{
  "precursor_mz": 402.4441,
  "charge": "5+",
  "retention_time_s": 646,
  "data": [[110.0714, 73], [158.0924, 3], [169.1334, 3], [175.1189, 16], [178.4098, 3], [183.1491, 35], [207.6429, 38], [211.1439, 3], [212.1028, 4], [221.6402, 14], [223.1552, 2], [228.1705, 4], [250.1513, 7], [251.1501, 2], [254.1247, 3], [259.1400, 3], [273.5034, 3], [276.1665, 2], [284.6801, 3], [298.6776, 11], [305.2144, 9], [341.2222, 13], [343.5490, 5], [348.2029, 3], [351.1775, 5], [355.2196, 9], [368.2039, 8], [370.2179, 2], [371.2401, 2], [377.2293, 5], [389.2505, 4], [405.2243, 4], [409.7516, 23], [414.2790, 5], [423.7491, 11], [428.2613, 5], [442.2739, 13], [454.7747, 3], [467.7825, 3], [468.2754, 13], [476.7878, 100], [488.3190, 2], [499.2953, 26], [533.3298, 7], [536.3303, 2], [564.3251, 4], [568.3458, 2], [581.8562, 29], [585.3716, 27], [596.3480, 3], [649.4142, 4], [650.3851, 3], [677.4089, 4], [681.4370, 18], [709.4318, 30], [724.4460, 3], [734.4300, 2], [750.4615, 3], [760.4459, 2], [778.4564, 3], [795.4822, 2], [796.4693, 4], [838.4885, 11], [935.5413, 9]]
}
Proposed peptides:
1. (+304.21)-HGPLHPIPNRPVLTR (firm)
Mods: a TMTpro tag on the N-terminus; Chemical formula: C85[13C]7H151N27[15N]2O21; Error: +1.3 ppm; Organism: Homo sapiens; Measured neutral mass: 2007.184 Da
Annotated peaks:
110.0714  Imm-H
158.0924  y1-NH3
175.1189  y1
183.1491  PL-CO internal
211.1439  PL internal
212.1028  PN internal
221.6402  b1^2
223.1552  LH-CO internal
250.1513  b2^2
251.1501  LH internal
259.1400  y2-NH3
276.1665  y2
298.6776  b3^2
305.2144  tag ion
348.2029  PLH internal
355.2196  b4^2
368.2039  PNR internal
371.2401  y6^2
389.2505  y3
405.2243  GPLH internal
414.2790  a1
423.7491  b5^2
428.2613  y7^2
442.2739  b1
467.7825  y8-H2O^2
468.2754  y8-NH3^2
476.7878  y8^2
488.3190  y4
499.2953  b2
533.3298  y9^2
564.3251  PNRPV internal
581.8562  y10^2
585.3716  y5
596.3480  b3
650.3851  y11^2
677.4089  PNRPVL internal
681.4370  a4
709.4318  b4
724.4460  y6-NH3
838.4885  y7-NH3
935.5413  y8-NH3

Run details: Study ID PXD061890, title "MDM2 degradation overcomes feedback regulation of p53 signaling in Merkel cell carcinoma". Sampled organism(s): Homo sapiens. The sample was digested using trypsin. MS2 spectra: HCD, acquired on Orbitrap Fusion Lumos.